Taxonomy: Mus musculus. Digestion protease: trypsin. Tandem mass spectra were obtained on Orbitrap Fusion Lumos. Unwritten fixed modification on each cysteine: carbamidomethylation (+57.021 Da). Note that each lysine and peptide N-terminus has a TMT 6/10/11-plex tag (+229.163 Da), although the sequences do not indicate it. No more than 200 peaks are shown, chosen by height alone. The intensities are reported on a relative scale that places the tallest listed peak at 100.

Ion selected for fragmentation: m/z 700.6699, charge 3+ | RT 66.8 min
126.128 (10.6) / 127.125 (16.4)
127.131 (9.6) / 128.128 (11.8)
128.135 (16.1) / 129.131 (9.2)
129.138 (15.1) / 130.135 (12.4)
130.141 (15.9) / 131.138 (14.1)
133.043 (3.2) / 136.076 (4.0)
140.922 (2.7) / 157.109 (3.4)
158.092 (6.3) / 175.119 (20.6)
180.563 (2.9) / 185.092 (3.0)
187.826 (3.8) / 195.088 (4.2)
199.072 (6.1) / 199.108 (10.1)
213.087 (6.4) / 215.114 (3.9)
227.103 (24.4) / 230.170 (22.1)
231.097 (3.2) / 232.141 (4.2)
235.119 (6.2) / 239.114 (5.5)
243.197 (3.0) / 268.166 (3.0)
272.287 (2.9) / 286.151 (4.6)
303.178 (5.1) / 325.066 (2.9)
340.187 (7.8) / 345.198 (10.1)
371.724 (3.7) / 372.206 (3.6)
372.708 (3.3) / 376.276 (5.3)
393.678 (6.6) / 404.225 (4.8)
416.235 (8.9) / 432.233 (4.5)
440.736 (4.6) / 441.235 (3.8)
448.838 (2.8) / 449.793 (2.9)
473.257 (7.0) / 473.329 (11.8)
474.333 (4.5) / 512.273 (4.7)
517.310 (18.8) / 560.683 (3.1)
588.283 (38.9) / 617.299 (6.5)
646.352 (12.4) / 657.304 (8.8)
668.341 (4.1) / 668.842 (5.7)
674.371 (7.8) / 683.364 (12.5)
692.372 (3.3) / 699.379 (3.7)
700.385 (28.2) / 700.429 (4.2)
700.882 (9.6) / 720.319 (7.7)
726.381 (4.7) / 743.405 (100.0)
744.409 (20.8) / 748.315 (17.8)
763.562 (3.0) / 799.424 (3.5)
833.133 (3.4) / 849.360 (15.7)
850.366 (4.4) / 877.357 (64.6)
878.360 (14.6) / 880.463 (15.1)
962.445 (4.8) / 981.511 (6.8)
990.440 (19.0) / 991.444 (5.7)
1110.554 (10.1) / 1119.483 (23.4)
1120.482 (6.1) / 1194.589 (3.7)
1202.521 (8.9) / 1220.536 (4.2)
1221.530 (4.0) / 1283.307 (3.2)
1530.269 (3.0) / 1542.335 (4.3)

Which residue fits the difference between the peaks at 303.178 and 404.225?
Subtraction gives 101.047, which matches the residue mass of threonine (T) (101.048).

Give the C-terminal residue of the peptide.
Residue: arginine (R).

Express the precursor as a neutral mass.
Multiplying (m/z − 1.00728) by 3 gives a neutral mass of 2098.988 Da.

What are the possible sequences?
DAGDCELETHPELTAGR, probability 99%

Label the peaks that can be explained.
y1+ = 175.119, y2+ = 232.141, y3+ = 303.178, y4+ = 404.225, y5+ = 517.310, y6+ = 646.352, y7+ = 743.405, y7++ = 372.206, y8+ = 880.463, y8++ = 440.736, y9+ = 981.511, y10+ = 1110.554, b1+ = 345.198, b2+ = 416.235, b3+ = 473.257, b4+ = 588.283, b5+ = 748.315, b6+ = 877.357, b7+ = 990.440, b8+ = 1119.483, b9+ = 1220.536, y1-H2O+ = 157.109, y1-NH3+ = 158.092, y2-NH3+ = 215.114, y3-NH3+ = 286.151, y7-NH3+ = 726.381, b9-H2O+ = 1202.521, a5+ = 720.319, a6+ = 849.360, a7+ = 962.445, internal PE-CO = 199.108, internal ET-H2O = 213.087, internal PE = 227.103, internal ET = 231.097, internal HP = 235.119, internal TH = 239.114, internal PEL = 340.187, internal PELT = 441.235, internal PELTA = 512.273, imm. C(cam) = 133.043, intact tag = 230.170, reporter ion = 126.128, reporter ion = 127.125, reporter ion = 127.131, reporter ion = 128.128, reporter ion = 128.135, reporter ion = 129.131, reporter ion = 129.138, reporter ion = 130.135, reporter ion = 130.141, reporter ion = 131.138, y7++ iso1 = 372.708, y7+ iso1 = 744.409, a6+ iso1 = 850.366, b6+ iso1 = 878.360, b7+ iso1 = 991.444, b8+ iso1 = 1120.482, b9+ iso1 = 1221.530

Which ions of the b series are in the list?
b1, b2, b3, b4, b5, b6, b7, b8 and b9.

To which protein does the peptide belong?
KN motif and ankyrin repeat domain-containing protein 3 (Kank3, Q9Z1P7), residues 509 to 525.

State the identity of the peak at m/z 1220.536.
The peak at m/z 1220.536 is b9+: the first 9 residues (DAGDCELET), charge 1+.

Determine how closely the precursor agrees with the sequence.
Error +4.1 ppm vs. calculated m/z 700.6670.